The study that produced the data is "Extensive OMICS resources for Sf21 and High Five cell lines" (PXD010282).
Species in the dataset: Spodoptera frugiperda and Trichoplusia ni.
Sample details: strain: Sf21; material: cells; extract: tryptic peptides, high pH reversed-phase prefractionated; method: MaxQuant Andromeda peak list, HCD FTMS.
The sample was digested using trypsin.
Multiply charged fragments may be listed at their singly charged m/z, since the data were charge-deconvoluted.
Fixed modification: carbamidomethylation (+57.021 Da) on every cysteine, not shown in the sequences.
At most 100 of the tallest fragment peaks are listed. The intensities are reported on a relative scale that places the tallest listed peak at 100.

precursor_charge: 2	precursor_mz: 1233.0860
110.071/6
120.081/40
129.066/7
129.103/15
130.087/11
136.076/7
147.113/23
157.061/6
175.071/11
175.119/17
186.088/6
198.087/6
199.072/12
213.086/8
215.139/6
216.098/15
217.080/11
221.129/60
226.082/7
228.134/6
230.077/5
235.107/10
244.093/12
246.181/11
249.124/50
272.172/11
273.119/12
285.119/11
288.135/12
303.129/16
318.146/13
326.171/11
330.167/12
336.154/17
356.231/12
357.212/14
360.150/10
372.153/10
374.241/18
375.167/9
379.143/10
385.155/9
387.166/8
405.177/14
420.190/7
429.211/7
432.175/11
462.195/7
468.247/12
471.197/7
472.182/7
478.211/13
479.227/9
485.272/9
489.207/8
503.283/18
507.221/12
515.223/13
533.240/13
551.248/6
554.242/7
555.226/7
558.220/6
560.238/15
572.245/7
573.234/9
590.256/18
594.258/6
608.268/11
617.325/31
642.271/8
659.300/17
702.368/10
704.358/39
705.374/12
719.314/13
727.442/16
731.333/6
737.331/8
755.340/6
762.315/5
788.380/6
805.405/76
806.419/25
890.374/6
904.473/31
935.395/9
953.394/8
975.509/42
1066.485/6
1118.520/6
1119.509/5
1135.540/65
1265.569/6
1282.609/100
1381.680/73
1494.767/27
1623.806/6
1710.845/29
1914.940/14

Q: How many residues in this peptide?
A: Residues: 22.

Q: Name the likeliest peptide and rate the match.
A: TFSSQGFSEIVFCAVTSNEQVK
Probability correct: 99%
Other contenders: none close

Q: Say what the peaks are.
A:
* 147.11 = y1
* 246.18 = y2
* 374.24 = y3
* 503.28 = y4
* 617.33 = y5
* 704.36 = y6
* 805.41 = y7
* 904.47 = y8
* 975.51 = y9
* 1135.54 = y10
* 1282.61 = y11
* 1381.68 = y12
* 1494.77 = y13
* 1623.81 = y14
* 1710.85 = y15
* 1914.94 = y17
* 249.12 = b2
* 336.15 = b3
* 551.25 = b5
* 608.27 = b6
* 755.34 = b7
* 129.10 = y1-H2O
* 130.09 = y1-NH3
* 356.23 = y3-H2O
* 357.21 = y3-NH3
* 485.27 = y4-H2O
* 788.38 = y7-NH3
* 1118.52 = y10-NH3
* 318.15 = b3-H2O
* 405.18 = b4-H2O
* 533.24 = b5-H2O
* 590.26 = b6-H2O
* 737.33 = b7-H2O
* 953.39 = b9-H2O
* 1066.49 = b10-H2O
* 221.13 = a2
* 157.06 = SS-H2O internal
* 175.07 = SS internal
* 186.09 = QG internal
* 198.09 = SQ-H2O internal
* 199.07 = SE-H2O internal
* 216.10 = SQ internal
* 217.08 = SE internal
* 226.08 = NE-H2O internal
* 228.13 = QV internal
* 235.11 = FS internal
* 244.09 = NE internal
* 273.12 = SQG internal
* 285.12 = SSQ-H2O internal
* 303.13 = SSQ internal
* 330.17 = SEI internal
* 360.15 = SSQG internal
* 372.15 = NEQ internal
* 379.14 = FCA internal
* 420.19 = SQGF internal
* 432.18 = TSNE internal
* 478.21 = VFCA internal
* 120.08 = F immonium